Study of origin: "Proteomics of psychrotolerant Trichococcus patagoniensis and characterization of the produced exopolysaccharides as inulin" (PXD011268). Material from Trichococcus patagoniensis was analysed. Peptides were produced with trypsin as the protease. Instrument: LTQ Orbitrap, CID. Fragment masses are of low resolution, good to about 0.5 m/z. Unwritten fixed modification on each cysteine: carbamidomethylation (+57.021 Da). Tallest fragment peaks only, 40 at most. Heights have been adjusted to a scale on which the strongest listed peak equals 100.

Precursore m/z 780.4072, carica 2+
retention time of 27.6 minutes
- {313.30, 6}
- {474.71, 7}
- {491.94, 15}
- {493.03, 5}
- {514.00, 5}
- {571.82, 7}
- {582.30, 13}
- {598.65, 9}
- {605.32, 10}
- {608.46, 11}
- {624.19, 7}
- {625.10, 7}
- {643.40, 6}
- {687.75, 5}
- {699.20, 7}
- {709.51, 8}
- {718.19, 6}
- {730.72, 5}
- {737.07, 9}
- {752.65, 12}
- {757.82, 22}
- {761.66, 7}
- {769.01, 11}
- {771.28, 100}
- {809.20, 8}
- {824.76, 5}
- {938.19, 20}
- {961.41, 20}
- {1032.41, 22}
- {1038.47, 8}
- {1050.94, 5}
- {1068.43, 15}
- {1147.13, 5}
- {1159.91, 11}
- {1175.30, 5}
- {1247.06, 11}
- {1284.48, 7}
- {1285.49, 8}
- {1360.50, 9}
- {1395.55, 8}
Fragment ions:
771.28 p-H2O(2+)
1032.41 y9
938.19 b9-NH3
961.41 y8
491.94 y4
1068.43 b10
582.30 b6-NH3
605.32 y5
1360.50 y12
1395.55 b13-H2O
1284.48 a12
571.82 y10-H2O(2+)
624.19 y11(2+)
718.19 y6
313.30 b3
493.03 y4+i
Best candidate: QAISQADQLIDETK
Confidence: confident
Runners-up: nothing close
Formula: C65H110N18O26; Error: +10.2 ppm; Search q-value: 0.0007; Observed mass: 1558.800 Da